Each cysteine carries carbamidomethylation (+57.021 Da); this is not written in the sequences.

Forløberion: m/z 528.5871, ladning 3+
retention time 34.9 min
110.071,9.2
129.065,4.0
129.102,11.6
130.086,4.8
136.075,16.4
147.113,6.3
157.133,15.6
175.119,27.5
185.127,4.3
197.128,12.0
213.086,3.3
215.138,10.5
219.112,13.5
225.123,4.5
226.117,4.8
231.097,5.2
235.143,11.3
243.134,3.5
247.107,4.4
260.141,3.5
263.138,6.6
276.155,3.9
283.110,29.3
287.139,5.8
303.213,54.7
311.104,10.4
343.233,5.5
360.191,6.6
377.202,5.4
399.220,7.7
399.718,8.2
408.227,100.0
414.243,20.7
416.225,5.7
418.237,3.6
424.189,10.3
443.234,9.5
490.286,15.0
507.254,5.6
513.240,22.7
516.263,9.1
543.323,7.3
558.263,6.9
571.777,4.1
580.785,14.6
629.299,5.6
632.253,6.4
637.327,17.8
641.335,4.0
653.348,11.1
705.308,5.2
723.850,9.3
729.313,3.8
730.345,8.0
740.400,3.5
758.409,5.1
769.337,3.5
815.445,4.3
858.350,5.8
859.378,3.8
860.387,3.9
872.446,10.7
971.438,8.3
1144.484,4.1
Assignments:
136.075: immonium Y
175.119: y1
213.086: internal-DP
215.138: internal-LE-28
225.123: internal-LE-18
231.097: internal-ET
243.134: internal-LE
247.107: b2-64
283.110: a2
303.213: y2
311.104: b2
360.191: b3-64
399.220: y7-18^2+
408.227: y7^2+
418.237: y3
424.189: b3
507.254: y9-18^2+
513.240: internal-PSGRD
516.263: y9^2+
571.777: y10-18^2+
580.785: y10^2+
637.327: y11^2+
641.335: internal-PSGRDK
705.308: b6-64
815.445: y7
Possible sequences:
#1 M[+15.9949]YLETDPSGRDKR, 99%
PTMs: oxidation on M1
Formula: C65H106N20O24S
Theoretical neutral mass: 1582.7410 Da
Mass error: -0.9 ppm
Share of listed intensity explained: 57%
Backbone bonds with an ion: 7 of 12
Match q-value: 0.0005
Protein: Scinderin (Scin, Q60604)
Location: 676-688
Order not shown by the fragments: M1-Y2, T5-D6, P7-R10

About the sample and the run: The sample under study is from Mus musculus. Recorded for this sample: strain: Pkd1 flox/flox; Pax8rtTA; TetOCre; material: primary kidney cell culture; extract: anti-Anks3 immunoprecipitate, 75 kDa gel band. Proteins were proteolysed with trypsin. Tandem mass spectra were obtained on Q Exactive Plus.